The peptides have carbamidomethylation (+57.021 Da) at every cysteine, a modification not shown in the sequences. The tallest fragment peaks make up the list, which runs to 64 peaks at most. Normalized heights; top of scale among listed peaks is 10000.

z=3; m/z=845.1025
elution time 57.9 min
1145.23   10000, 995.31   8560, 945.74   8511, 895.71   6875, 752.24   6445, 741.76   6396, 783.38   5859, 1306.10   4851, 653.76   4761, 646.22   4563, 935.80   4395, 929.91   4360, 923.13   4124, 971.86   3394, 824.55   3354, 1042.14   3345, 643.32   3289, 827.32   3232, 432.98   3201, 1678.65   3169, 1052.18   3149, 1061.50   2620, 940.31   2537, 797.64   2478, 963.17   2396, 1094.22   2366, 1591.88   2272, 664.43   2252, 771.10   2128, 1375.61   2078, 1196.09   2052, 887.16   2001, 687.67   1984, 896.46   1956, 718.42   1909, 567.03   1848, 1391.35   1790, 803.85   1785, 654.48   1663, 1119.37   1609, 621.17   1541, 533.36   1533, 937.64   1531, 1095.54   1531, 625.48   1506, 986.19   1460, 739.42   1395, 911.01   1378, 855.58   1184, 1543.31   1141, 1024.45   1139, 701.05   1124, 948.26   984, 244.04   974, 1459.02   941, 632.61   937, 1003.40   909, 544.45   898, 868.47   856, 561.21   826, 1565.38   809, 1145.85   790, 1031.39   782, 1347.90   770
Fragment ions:
244.04,y(2) +PK
544.45,y(5) +NDA
643.32,y(6) +V
855.58,y(8) +IV
1591.88,y(14)
911.01,y(16)^2 +QT
1024.45,y(18)^2 +VQ
783.38,b(14)^2
1678.65,b(15) +I
945.74,b(17)^2 +IV
995.31,b(18)^2 +V
1145.85,b(21)^2 +NDA
Call: ALDSVVQQTMTDFEIIVVNDAPK (highly likely)
Calculated mass: 2532.2782 Da
Share of listed intensity explained: 22%
Bond coverage: 8 of 22
Taxon: Trichococcus patagoniensis
Observed mass: 2532.286 Da

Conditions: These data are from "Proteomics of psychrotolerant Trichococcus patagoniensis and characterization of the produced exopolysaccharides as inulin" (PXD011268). Species sampled: Trichococcus patagoniensis. Sample conditions: strain: DSM 18806T; material: cells; treatment: growth at 30 °C; extract: French press lysate, in-gel tryptic digest; fraction: gel slice c. The peptides result from digestion with trypsin. Instrument = LTQ Orbitrap; fragmentation = CID. Expect fragment mass errors of up to 0.5 m/z.